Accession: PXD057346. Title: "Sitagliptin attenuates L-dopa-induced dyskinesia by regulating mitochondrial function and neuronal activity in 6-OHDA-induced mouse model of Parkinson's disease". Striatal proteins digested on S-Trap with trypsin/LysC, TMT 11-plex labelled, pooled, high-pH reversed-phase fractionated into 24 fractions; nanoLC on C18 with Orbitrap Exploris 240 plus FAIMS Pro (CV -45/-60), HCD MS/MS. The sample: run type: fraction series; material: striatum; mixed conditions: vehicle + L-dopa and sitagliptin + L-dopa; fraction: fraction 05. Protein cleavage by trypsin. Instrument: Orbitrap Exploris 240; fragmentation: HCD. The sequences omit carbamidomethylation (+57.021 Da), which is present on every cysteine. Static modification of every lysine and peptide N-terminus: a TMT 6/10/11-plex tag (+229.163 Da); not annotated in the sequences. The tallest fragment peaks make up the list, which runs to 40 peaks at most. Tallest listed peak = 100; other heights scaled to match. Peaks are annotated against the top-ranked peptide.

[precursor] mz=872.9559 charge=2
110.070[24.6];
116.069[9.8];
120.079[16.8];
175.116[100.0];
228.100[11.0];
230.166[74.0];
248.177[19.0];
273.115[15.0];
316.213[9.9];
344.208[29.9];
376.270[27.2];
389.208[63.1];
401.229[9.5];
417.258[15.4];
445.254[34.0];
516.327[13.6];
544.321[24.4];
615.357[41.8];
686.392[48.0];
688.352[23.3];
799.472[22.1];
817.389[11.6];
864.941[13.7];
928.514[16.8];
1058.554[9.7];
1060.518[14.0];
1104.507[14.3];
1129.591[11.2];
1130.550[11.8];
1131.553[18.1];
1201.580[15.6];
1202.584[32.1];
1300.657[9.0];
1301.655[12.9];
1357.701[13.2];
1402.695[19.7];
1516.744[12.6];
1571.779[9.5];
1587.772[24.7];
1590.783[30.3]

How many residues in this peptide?
The peptide has 14 residues.

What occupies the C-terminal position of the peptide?
Arginine, i.e. R.

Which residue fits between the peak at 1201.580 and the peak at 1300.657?
Gap: 99.077 | Match: valine (V) | Residue mass: 99.068

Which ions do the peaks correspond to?
y1 +R = 175.116 | y3 +VD = 389.208 | y6 +ALD = 688.352 | y7 +E = 817.389 | y10 +AIE = 1130.550 | y11 +A = 1201.580 | y12 +V = 1300.657 | b1 +N = 344.208 | b2 +T = 445.254 | b3 +V = 544.321 | b4 +A = 615.357 | b5 +A = 686.392 | b6 +I = 799.472 | b7 +E = 928.514 | y2-17 = 273.115 | a1 = 316.213 | a2 = 417.258 | a3 = 516.327 | intact tag = 230.166 | y12+i = 1301.655

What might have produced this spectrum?
NTVAAIEEALDVDR
ID confidence: 0.99

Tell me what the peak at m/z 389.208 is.
m/z 389.208 corresponds to y3, i.e. the last 3 residues (VDR), charge 1+.

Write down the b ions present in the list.
b1, b2, b3, b4, b5, b6 and b7.